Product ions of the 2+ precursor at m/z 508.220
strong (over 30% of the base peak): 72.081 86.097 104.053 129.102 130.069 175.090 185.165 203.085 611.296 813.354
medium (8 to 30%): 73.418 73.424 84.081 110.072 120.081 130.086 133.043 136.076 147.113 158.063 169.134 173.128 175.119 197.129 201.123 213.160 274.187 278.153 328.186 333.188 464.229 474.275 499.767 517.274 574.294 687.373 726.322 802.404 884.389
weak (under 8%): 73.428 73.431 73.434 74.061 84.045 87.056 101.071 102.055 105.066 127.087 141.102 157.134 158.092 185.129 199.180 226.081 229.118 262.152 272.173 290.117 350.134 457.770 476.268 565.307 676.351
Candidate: MASDFMASR
Confidence: 0.99
Alternatives: none close
Monoisotopic mass: 1014.4263 Da | Share of listed intensity explained: 38% | Bonds covered: 8 of 8 | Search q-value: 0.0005 | Protein's organism: Nematostella vectensis | Measured neutral mass: 1014.425 Da
Peak annotations:
mz,ion
175.12,y1
262.15,y2
333.19,y3
464.23,y4
611.30,y5
726.32,y6
813.35,y7
884.39,y8
203.09,b2
290.12,b3
158.09,y1-NH3
175.09,a2
350.13,int SDF
104.05,imm. M
120.08,imm. F

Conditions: The sample analysed here came from Nematostella vectensis. Proteins were cut into peptides with trypsin. Instrument: Q Exactive. Fragment peaks have been charge-reduced to 1+ wherever their charge could be determined.